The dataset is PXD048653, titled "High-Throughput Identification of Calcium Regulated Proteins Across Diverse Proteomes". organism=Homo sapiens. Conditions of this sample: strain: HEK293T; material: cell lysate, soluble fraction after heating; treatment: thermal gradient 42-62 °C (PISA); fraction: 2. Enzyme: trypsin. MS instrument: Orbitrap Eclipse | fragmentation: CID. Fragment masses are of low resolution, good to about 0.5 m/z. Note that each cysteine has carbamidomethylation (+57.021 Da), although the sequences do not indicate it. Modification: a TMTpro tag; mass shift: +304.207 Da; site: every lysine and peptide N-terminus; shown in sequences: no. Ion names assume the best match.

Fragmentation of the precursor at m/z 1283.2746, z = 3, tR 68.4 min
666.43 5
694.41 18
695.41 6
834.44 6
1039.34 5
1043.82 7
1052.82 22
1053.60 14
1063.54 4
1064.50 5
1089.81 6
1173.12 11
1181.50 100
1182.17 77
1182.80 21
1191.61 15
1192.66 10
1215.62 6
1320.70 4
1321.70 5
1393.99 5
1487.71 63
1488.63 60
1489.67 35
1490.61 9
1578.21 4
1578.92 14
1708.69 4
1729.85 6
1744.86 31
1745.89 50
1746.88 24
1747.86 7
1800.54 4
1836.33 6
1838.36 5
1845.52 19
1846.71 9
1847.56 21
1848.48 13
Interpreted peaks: y7 at 834.44, y9 +TQ at 1063.54, y11 +GA at 1191.61, y12 +E at 1320.70, y17 at 1744.86, y20 2+ +PSK at 1181.50, y27 2+ at 1578.21, b4 at 694.41, b11 at 1487.71, b14 2+ +PSK at 1052.82, a4 at 666.43, b4 M+1 at 695.41, y11 M+1 at 1192.66, b11 M+1 at 1488.63
Rank 1: SSSQPSSCCSDPSKPGGNVEGATQSLAEQMR, 60%